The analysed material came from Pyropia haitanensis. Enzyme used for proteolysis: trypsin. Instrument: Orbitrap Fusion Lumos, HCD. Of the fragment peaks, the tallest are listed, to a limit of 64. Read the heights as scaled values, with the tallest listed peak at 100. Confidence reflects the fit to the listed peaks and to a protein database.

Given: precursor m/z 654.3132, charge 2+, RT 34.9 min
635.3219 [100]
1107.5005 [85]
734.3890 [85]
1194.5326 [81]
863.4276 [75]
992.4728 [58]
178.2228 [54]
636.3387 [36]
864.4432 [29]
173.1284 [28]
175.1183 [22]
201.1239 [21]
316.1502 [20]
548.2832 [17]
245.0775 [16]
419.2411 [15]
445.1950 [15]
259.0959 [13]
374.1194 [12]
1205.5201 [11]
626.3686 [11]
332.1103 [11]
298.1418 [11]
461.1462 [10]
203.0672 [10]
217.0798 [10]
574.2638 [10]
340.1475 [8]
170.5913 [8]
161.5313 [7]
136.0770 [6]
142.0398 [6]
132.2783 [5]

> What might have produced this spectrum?
LSDEEVSEMIR - very strong, 99%

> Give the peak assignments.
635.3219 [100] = y5+
1107.5005 [85] = y9+
734.3890 [85] = y6+
1194.5326 [81] = y10+
863.4276 [75] = y7+
992.4728 [58] = y8+
178.2228 [54] = ?
636.3387 [36] = ?
864.4432 [29] = ?
173.1284 [28] = a2+
175.1183 [22] = y1+
201.1239 [21] = b2+
316.1502 [20] = b3+
548.2832 [17] = y4+
245.0775 [16] = int DE
419.2411 [15] = y3+
445.1950 [15] = b4+
259.0959 [13] = ?
374.1194 [12] = int DEE
1205.5201 [11] = ?
626.3686 [11] = ?
332.1103 [11] = int SDE
298.1418 [11] = b3-H2O+
461.1462 [10] = ?
203.0672 [10] = int SD
217.0798 [10] = ?
574.2638 [10] = ?
340.1475 [8] = ?
170.5913 [8] = ?
161.5313 [7] = ?
136.0770 [6] = ?
142.0398 [6] = ?
132.2783 [5] = ?

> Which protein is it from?
Uncharacterized protein (I4F81_002976, A0ACC3BR62, Pyropia yezoensis), residues 120 to 130.

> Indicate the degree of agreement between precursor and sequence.
Calculated m/z: 654.3110; error: +3.3 ppm.

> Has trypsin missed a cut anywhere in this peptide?
None.